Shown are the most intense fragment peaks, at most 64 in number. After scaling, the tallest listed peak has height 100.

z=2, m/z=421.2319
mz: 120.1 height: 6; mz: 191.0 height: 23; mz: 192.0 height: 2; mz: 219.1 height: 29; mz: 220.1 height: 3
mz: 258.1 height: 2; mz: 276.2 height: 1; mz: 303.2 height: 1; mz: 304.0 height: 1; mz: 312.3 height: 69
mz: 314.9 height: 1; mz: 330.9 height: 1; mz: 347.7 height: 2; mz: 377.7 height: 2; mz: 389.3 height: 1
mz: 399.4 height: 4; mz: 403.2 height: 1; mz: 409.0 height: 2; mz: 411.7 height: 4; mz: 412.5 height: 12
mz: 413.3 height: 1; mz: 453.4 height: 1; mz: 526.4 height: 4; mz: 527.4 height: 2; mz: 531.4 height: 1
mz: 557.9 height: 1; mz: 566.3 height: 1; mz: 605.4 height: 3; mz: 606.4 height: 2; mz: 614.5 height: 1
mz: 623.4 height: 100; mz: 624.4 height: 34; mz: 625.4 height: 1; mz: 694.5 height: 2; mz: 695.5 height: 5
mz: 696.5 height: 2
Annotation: 526.4: y4; 623.4: y5 +P; 312.3: y5^2; 219.1: b2 +FA; 695.5: b6; 605.4: y5-H2O; 191.0: a2; 412.5: parent-H2O^2; 527.4: y4 isotope; 624.4: y5 isotope; 696.5: b6 isotope
Best hit: FAPHLEK
Match probability: 99%
Mods: none | Calculated monoisotopic mass: 840.4494 Da | Precursor mass error: -0.2 ppm | Intensity explained: 86% | Cleavages seen: 3 of 6 | Protein: Ataxin-7-like protein 3 (ATXN7L3, Q14CW9)

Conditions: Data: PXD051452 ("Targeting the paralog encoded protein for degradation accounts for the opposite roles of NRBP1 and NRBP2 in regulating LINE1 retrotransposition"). The sample was obtained from Homo sapiens. Experimental condition: strain: MCF-7; material: cells; extract: immunoprecipitate, in-gel trypsin digest. Protease for the digest: trypsin. Expect fragment mass errors of up to 0.5 m/z.